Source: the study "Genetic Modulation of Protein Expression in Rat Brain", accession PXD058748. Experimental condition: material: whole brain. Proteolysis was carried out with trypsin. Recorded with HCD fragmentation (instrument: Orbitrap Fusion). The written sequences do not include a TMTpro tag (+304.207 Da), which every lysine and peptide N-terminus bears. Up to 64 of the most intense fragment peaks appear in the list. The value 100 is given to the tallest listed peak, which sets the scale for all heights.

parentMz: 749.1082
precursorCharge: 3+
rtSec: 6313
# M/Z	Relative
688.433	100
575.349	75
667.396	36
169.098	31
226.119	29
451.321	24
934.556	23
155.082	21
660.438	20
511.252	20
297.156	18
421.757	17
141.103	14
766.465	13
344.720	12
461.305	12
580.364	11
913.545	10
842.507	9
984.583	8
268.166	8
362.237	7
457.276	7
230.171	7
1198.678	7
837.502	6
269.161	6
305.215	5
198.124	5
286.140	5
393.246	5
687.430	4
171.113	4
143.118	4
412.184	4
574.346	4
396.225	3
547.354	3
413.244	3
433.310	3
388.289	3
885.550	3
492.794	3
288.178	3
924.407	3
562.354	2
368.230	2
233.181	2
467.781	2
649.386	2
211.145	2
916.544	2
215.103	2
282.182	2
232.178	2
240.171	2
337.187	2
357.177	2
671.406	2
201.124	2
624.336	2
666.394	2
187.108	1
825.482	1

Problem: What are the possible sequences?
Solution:
1. GVNLPGAAVDLPAVSEK - confident

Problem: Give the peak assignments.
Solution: 141.103 -> int PA-CO, 143.118 -> int AV-CO, 155.082 -> int PG, 169.098 -> int PA, 171.113 -> int AV, 187.108 -> int VS, 211.145 -> int LP, 215.103 -> int VD, 226.119 -> int PGA, 268.166 -> int LPG, 282.182 -> int LPA, 286.140 -> int AVD, 297.156 -> int PGAA, 305.215 -> whole tag, 357.177 -> int AAVD, 362.237 -> b1, 396.225 -> int PGAAV, 433.310 -> a2, 451.321 -> y1, 461.305 -> b2, 467.781 -> y6++, 511.252 -> int PGAAVD, 547.354 -> a3, 562.354 -> y2-H2O, 575.349 -> b3, 580.364 -> y2, 649.386 -> y3-H2O, 660.438 -> a4, 667.396 -> y3, 671.406 -> b4-NH3, 688.433 -> b4, 766.465 -> y4, 825.482 -> b6-NH3, 837.502 -> y5, 842.507 -> b6, 885.550 -> a7, 913.545 -> b7, 916.544 -> y6-H2O, 934.556 -> y6, 984.583 -> b8, 1198.678 -> b10